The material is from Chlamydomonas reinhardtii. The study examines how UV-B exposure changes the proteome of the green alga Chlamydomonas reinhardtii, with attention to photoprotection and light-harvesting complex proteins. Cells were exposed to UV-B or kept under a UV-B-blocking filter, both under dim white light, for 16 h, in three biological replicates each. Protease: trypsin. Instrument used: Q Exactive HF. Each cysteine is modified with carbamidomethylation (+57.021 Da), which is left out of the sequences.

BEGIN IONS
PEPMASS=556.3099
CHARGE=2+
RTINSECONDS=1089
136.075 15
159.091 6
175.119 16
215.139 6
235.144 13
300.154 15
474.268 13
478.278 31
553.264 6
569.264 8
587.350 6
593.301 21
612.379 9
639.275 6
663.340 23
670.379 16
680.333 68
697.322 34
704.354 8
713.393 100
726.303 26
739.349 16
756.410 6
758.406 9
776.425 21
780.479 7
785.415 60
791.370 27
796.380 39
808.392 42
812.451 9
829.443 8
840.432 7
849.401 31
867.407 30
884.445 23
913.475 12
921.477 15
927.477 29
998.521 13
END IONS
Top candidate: IADVPAVAAER, confident, 99%
PTMs: none
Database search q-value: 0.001
Protein match: Bms1-type G domain-containing protein (CHLRE_16g673700v5, A0A2K3CVJ5)
Residues: 662-672
Precursor neutral mass: 1110.605 Da
Residues whose order the peaks leave open: P5-E10
What each peak is: 713.393: y7; 927.477: y9; 175.119: y1; 300.154: b3; 998.521: y10; 812.451: y8
Further peaks fit a co-eluting peptide: STLQSDGVFR [z=2] - 478.278: y4; 593.301: y5; 680.333: y6; 808.392: y7; 921.477: y8